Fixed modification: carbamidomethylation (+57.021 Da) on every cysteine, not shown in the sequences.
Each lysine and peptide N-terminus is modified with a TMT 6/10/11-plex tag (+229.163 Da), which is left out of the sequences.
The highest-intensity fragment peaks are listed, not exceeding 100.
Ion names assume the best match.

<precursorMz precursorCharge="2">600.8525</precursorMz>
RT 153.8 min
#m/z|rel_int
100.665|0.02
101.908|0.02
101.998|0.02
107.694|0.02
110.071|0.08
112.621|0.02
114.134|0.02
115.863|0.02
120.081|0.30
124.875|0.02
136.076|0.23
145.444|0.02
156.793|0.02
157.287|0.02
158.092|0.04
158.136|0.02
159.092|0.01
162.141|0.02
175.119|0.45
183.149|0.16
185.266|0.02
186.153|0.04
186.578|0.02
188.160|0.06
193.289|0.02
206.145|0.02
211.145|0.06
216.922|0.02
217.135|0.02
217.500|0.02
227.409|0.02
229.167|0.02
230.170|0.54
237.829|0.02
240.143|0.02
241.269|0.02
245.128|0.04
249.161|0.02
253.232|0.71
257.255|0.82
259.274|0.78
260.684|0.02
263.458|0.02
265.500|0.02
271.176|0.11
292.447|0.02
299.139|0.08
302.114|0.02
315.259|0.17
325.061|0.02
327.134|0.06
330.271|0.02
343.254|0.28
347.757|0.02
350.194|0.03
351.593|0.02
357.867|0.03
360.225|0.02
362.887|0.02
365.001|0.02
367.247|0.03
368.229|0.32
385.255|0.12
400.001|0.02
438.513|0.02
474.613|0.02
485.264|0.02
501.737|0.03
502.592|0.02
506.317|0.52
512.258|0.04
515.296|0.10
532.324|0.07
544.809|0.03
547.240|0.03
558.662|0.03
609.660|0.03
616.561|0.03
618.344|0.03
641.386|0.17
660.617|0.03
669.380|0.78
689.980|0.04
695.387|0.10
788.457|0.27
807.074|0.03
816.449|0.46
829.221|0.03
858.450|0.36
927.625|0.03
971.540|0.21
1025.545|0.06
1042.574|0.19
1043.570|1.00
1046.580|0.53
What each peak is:
175.119,y1
385.255,y3
532.324,y4
695.387,y5
858.450,y6
343.254,b1
506.317,b2
669.380,b3
816.449,b4
158.092,y1-NH3
271.176,y2-NH3
367.247,y3-H2O
368.229,y3-NH3
515.296,y4-NH3
315.259,a1
641.386,a3
788.457,a4
120.081,imm F
136.076,imm Y
230.170,intact tag
Sequence: LYYFPIR - strong
Formula: C58[13C]4H90N11[15N]O12
Precursor mass error: -0.1 ppm
Cleavages seen: 5 of 6
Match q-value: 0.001
Protein: Prostaglandin-H2 D-isomerase / glutathione transferase (MGAL_10B019345, A0A8B6GEG5)
Location: 6-12
Organism: Mytilus galloprovincialis
Measured neutral mass: 1199.690 Da

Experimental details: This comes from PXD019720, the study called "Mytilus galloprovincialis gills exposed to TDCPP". Origin (species): Mytilus galloprovincialis. Sample details: run type: fraction series; material: gills; mixed conditions: control, solvent control (acetone) and TDCPP 10 µg/L at 7 and 28 days; extract: high pH reversed-phase peptide fraction; fraction: fraction 8. The digest was prepared with trypsin. The instrument used was LTQ Orbitrap Elite.